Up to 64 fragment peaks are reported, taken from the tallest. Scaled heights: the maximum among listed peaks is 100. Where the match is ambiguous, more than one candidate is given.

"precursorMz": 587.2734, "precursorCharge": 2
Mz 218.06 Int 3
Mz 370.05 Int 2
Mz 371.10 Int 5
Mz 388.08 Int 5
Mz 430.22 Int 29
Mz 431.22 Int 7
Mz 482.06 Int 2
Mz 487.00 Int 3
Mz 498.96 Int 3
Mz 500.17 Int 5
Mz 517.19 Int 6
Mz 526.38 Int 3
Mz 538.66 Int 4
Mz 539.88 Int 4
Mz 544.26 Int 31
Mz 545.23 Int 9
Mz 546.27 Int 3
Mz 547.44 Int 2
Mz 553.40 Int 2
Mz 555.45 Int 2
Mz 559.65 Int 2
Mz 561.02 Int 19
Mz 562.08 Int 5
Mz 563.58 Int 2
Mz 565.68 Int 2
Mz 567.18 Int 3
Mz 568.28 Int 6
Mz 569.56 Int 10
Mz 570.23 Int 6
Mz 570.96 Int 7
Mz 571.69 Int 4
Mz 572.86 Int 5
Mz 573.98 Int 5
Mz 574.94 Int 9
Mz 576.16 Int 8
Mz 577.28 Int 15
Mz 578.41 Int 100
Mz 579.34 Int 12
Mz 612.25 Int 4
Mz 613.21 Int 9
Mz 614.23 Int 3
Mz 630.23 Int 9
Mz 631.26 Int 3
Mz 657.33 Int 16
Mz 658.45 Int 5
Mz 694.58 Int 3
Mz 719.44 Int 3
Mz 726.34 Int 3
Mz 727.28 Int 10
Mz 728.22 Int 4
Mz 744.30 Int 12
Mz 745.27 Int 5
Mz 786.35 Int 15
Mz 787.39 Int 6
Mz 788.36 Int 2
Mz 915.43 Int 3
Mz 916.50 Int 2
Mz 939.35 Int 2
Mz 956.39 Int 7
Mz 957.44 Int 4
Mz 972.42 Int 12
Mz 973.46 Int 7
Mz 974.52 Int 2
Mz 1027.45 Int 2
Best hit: SNGEEINPDAK [0.99]
Modified residues: none; Molecular formula: C47H76N14O21; Theoretical neutral mass: 1172.5309 Da; Share of listed intensity explained: 68%; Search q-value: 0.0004; Precursor neutral mass: 1172.532 Da; Residues the ladder does not order: S1-N2, P8-D9
Ions assigned: y2 218.06, b4-H2O 370.05, b4-NH3 371.10, b4 388.08, y4 430.22, y4 iso1 431.22, b5-NH3 500.17, b5 517.19, y5 544.26, y5 iso1 545.23, precursor-H2O++ 578.41, b6-H2O 612.25, b6-NH3 613.21, b6-NH3 iso1 614.23, b6 630.23, b6 iso1 631.26, y6 657.33, y6 iso1 658.45, b7-H2O 726.34, b7-NH3 727.28, b7-NH3 iso1 728.22, b7 744.30, b7 iso1 745.27, y7 786.35, y7 iso1 787.39, y8 915.43, b9-NH3 939.35, b9 956.39, b9 iso1 957.44, y9 972.42, y9 iso1 973.46, b10 1027.45

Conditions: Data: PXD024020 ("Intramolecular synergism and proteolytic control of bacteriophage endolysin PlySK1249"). Species listed for the study: Streptococcus agalactiae FSL S3-026 and Streptococcus dysgalactiae subsp. equisimilis SK1249. Proteins were proteolysed with trypsin. MS2 resolution: low (0.5 m/z tolerance).